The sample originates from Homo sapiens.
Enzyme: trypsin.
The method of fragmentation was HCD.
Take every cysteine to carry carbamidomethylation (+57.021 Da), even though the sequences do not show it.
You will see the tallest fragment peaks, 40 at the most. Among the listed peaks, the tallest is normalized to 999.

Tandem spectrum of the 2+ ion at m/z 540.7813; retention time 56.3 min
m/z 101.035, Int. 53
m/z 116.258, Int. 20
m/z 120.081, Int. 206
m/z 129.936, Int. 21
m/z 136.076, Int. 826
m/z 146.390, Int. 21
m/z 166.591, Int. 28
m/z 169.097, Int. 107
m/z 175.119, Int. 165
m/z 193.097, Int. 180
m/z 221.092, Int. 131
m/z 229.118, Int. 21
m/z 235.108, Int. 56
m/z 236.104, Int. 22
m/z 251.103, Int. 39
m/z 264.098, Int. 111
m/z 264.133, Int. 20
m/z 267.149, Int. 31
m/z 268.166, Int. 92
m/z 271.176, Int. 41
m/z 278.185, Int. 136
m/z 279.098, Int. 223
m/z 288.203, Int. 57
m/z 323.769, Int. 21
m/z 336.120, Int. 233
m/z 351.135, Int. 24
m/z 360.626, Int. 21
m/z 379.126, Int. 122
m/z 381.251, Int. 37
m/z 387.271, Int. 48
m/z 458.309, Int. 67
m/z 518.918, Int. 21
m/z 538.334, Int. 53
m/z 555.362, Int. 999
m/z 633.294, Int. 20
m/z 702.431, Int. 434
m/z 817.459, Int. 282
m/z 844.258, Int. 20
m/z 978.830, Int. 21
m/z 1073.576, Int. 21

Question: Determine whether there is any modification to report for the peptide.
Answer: Yes, it carries carbamylation on the N-terminus.

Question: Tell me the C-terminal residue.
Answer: Arginine [R].

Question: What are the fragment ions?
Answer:
175.119	y1+
288.203	y2+
387.271	y3+
458.309	y4+
555.362	y5+
278.185	y5++
702.431	y6+
817.459	y7+
101.035	b1+
264.098	b2+
379.126	b3+
271.176	y2-NH3+
538.334	y5-NH3+
236.104	a2+
169.097	int PA
251.103	int YD-CO
268.166	int PAV
279.098	int YD
381.251	int PAVL
120.081	Imm-F
136.076	Imm-Y

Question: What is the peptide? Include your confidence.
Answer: {"(carb)-GYDFPAVLR": "high"}

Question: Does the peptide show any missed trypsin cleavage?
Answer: Missed sites: 0.

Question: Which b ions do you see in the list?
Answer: b1, b2 and b3.

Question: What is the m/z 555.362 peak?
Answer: The peak at m/z 555.362 is the ion y5+, which here means the last 5 residues (PAVLR), charge 1+.